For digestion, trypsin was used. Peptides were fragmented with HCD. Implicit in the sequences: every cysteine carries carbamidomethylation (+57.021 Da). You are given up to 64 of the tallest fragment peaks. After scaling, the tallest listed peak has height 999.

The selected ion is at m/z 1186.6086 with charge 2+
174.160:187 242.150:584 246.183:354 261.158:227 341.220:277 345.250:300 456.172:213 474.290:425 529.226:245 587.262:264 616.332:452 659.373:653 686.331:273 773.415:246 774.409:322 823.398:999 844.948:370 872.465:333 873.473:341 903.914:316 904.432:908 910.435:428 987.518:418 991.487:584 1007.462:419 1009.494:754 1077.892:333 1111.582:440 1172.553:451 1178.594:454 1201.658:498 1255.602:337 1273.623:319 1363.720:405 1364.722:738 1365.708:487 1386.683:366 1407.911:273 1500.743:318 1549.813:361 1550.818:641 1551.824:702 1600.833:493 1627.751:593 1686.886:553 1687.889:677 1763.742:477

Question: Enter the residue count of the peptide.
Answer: Length: 21 residues.

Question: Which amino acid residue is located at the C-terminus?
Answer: Residue: lysine (K).

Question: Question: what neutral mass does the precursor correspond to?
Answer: Subtract 1.00728 from the m/z and multiply the result by 2: 2371.203 Da.

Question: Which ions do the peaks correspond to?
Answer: 242.150 b2, 246.183 y2, 345.250 y3, 474.290 y4, 587.262 b5, 659.373 y6, 686.331 b6, 773.415 y7, 823.398 b7, 910.435 b8, 991.487 b9-18, 1009.494 b9, 1172.553 b10, 1255.602 b11-18, 1273.623 b11, 1363.720 y12, 1386.683 b12, 1500.743 b13, 1549.813 y14, 1550.818 y14 13C, 1551.824 y14 13C2, 1686.886 y15, 1687.889 y15 13C

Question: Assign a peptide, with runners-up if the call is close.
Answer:
1. LQESEVHSVYTLNVNGQEVVK, probability 99%

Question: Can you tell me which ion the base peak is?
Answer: m/z 823.398 is assigned as b7, that is, the first 7 residues (LQESEVH), charge 1+.

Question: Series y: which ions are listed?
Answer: y2, y3, y4, y6, y7, y12, y14 and y15.

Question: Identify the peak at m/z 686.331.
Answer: It is b6 at m/z 686.331: the first 6 residues (LQESEV), charge 1+.